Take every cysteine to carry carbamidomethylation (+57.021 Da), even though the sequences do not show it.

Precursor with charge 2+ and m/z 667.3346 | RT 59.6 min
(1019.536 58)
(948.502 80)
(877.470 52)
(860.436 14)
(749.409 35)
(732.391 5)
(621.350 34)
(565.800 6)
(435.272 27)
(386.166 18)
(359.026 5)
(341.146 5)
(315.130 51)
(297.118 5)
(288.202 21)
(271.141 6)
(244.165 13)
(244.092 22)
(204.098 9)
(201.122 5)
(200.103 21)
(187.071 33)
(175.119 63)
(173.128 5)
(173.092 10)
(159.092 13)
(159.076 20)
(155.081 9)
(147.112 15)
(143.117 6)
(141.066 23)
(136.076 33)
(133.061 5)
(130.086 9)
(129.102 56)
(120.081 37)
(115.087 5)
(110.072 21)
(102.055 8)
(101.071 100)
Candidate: ADQAAQQWFLR, near certain, 99%
Formula: C60H88N18O17
Share of listed intensity explained: 74%
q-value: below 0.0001
Order taken from the database: A1-D2
Annotated peaks: 175.119 [y1]; 288.202 [y2]; 435.272 [y3]; 621.350 [y4]; 749.409 [y5]; 877.470 [y6]; 948.502 [y7]; 1019.536 [y8]; 187.071 [b2]; 315.130 [b3]; 386.166 [b4]; 860.436 [y6-NH3]; 297.118 [b3-H2O]; 159.076 [a2]; 200.103 [int QA]; 244.092 [int DQ]; 271.141 [int QAA]; 101.071 [Q immonium]; 120.081 [F immonium]; 159.092 [W immonium]

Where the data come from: Sample from Arabidopsis thaliana. Sample details: strain: Col-0; material: roots; treatment: naphthyl acetic acid; dose: 5 µM; time: 3 days after treatment (17 days growth); medium: 0.3x Murashige and Skoog, 1% sucrose, liquid; extract: anti-GFP co-immunoprecipitation of crosslinked microsomes. Digested with trypsin. Acquisition was done on Q Exactive.